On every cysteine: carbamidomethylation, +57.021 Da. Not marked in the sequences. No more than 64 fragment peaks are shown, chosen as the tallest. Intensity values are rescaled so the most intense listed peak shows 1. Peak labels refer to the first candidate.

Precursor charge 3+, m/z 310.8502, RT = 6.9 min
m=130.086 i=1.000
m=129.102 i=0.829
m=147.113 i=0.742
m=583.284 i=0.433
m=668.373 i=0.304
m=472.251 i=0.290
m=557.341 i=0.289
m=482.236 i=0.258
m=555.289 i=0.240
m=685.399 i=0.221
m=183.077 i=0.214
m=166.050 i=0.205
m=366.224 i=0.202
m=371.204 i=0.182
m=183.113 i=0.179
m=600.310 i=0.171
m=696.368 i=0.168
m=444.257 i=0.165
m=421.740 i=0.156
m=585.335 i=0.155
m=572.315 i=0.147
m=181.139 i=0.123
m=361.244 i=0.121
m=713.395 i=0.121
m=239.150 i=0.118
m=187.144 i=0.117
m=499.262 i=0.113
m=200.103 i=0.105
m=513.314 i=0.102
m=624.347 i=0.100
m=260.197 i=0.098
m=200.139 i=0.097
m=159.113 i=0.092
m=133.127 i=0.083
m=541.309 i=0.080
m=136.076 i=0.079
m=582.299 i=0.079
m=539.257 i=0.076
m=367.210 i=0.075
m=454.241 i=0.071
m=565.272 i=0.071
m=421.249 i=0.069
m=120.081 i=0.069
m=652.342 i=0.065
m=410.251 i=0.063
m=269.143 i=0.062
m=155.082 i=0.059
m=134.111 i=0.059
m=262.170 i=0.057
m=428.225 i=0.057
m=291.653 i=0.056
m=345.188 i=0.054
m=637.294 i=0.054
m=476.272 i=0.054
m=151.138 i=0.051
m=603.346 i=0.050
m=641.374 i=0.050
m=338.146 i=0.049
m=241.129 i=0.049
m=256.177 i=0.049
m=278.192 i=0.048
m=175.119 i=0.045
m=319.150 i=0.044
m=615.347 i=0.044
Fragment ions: 147.113 (y1+), 260.197 (y2+), 361.244 (y3+), 476.272 (y4+), 366.224 (y6++), 200.103 (b2+), 129.102 (y1-H2O+), 130.086 (y1-NH3+), 615.347 (y5-NH3+), 421.249 (y7-H2O++), 421.740 (y7-NH3++), 183.077 (b2-NH3+), 371.204 (VRD internal), 472.251 (VRDT internal), 499.262 (QVRD internal)
Call: AQVRDTLK (prob. 0.99)
Modified residues: none
Molecular formula: C39H71N13O13
Precursor mass error: -0.7 ppm
Matched intensity: 43%
Observed mass: 929.529 Da

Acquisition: Sample source (organism): Homo sapiens. Recorded for this sample: material: T lymphocyte nuclei; silac mix: resting vs IL-2 stimulated 5 min. Proteolytic enzyme: trypsin. Spectra were acquired by HCD fragmentation.